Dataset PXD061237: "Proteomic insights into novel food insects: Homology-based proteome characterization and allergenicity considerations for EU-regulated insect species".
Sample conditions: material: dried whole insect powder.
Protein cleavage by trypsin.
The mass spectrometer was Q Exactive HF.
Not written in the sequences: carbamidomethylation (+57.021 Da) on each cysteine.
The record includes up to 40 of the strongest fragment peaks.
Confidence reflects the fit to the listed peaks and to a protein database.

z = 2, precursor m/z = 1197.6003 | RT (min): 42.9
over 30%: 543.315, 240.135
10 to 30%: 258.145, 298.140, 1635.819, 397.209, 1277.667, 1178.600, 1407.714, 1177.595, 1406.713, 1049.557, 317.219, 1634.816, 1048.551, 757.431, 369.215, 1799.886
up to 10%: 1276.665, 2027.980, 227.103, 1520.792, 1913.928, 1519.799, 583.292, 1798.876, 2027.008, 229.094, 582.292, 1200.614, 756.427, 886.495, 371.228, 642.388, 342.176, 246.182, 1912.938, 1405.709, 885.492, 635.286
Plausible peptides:
1) ASVLNNYDLEVEYQNVPEAVK (prob. 90%)
Modifications: none
Calculated mass: 2393.1751 Da
Cleavages seen: 7 of 20
Protein match: Vitellogenin B (A0A4Y5R7W2)
Location: 939-959
Residues whose order the peaks leave open: A1-V3, N5-Q14, P17-E18, V20-K21
Fragment assignments:
  240.135 b3-H2O
  246.182 y2
  258.145 b3
  298.140 internal PEA
  317.219 y3
  342.176 internal LNN
  371.228 b4
  397.209 internal VPEA
  543.315 y5
  582.292 b6-NH3
  642.388 y6
  756.427 y7